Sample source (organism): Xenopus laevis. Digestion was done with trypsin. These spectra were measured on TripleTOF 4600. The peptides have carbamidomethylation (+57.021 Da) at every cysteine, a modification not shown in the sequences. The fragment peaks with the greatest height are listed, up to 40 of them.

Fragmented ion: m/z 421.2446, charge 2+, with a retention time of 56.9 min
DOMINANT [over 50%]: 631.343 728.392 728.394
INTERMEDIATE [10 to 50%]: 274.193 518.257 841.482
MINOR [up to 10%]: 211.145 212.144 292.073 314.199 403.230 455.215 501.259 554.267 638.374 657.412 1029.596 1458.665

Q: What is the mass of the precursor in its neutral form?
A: Evaluating 2 × (m/z − 1.00728) gives 840.475 Da.

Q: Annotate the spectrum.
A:
403.23,y3
518.26,y4
631.34,y5
728.39,y6
211.15,b2
841.48,precursor
455.22,internal-PLDE

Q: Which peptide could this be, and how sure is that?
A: IPLDEVR, very high

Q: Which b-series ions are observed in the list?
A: b2.

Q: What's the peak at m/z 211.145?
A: It is b2 at m/z 211.145: the first 2 residues (IP), charge 1+.